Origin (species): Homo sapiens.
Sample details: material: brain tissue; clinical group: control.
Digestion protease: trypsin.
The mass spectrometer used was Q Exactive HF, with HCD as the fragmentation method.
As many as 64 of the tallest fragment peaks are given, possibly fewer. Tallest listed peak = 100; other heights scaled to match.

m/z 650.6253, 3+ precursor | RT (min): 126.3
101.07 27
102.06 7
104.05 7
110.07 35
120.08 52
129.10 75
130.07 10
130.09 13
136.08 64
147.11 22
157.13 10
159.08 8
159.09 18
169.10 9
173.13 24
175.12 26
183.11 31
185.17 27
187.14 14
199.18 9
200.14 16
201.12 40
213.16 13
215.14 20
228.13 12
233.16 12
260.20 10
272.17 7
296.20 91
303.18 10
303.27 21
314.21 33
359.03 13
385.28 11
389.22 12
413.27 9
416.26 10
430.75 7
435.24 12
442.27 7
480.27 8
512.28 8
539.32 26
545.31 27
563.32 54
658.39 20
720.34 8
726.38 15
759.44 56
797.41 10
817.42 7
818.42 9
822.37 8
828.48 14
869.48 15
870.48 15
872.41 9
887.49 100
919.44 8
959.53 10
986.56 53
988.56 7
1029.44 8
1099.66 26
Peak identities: 147.11 -> y(1)+, 563.32 -> y(5)+, 726.38 -> y(6)+, 797.41 -> y(7)+, 389.22 -> b(3)+, 129.10 -> y(1)-H2O+, 130.09 -> y(1)-NH3+, 545.31 -> y(5)-H2O+, 233.16 -> a(2)+, 101.07 -> immonium Q, 104.05 -> immonium M, 120.08 -> immonium F, 136.08 -> immonium Y
Likeliest peptide: FLQMSNDDSDAYPAFTK
Est. probability: 90%
Mods: none; Matched intensity: 28%; Backbone bonds with an ion: 5 of 16; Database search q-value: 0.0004; Precursor neutral mass: 1948.854 Da